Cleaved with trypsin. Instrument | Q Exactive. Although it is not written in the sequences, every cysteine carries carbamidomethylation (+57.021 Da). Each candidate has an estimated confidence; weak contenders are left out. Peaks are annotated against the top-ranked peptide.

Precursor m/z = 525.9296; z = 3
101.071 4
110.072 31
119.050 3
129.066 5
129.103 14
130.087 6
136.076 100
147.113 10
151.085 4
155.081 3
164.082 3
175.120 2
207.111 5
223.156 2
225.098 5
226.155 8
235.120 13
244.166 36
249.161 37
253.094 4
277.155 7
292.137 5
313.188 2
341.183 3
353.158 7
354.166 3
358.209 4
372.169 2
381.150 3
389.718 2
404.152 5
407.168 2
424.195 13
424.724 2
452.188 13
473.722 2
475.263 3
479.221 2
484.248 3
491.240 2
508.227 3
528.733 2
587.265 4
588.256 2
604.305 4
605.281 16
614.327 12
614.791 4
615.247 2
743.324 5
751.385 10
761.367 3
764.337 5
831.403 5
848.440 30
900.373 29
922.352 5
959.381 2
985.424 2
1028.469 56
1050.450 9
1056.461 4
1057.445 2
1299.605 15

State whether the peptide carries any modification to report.
None to report.

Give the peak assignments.
  147.11 y1 +K
  244.17 y2 +P
  358.21 y3 +N
  614.33 y6 +GAQ
  751.39 y7 +H
  848.44 y8 +P
  424.72 y8^2+
  614.79 y12^2+
  277.16 b2 +IY
  129.10 y1-H2O
  130.09 y1-NH3
  226.16 y2-H2O
  341.18 y3-NH3
  249.16 a2
  129.07 AG internal
  225.10 DH-CO internal
  235.12 HP internal
  253.09 DH internal
  381.15 GADH internal
  491.24 PHGAQ internal
  605.28 PHGAQN internal
  101.07 Imm-Q
  110.07 Imm-H
  136.08 Imm-Y

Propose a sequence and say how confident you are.
  IYAGADHPHGAQNPK	high

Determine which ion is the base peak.
For m/z 136.076, the assignment is Imm-Y: the immonium ion of tyrosine.

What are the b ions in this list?
b2.

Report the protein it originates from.
Large ribosomal subunit protein uL13 (rplM, A0A0B7GQB7, Treponema phagedenis), residues 124 to 138.